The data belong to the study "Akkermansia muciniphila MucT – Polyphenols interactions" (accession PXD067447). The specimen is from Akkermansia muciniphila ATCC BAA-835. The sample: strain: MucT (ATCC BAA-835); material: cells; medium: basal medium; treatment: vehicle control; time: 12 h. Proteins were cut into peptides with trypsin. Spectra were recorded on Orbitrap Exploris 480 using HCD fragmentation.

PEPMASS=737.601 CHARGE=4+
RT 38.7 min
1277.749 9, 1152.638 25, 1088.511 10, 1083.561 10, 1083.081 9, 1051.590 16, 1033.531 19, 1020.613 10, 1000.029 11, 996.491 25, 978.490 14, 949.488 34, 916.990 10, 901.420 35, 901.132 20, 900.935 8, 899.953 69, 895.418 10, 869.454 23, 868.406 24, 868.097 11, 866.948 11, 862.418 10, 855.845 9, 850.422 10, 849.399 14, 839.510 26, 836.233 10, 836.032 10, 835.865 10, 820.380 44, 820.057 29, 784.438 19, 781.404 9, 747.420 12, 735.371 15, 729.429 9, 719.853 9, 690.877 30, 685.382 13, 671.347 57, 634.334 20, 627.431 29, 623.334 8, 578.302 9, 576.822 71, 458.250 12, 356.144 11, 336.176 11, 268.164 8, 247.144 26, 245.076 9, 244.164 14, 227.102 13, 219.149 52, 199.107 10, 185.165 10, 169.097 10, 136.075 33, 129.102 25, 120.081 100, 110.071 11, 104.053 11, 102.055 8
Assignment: FVVGSPWDDKSYEWSNEHVNLPWR
Match probability: 0.60
Neutral mass: 2946.375 Da
Annotation: 120.081 Imm-F, 219.149 a2, 136.075 Imm-Y, 820.057 y19 3+, 247.144 b2, 1033.531 y8-NH3, 784.438 y6, 685.382 y5, 458.250 y3, 110.071 Imm-H, 102.055 Imm-E
Further peaks fit a co-eluting peptide: LGMHLAGTSQPEESISYFDEILDPSEPDPVRKK [z=5] - 623.334 b6, 627.431 y5, 781.404 b8, 839.510 y7, 996.491 b10, 1152.638 y10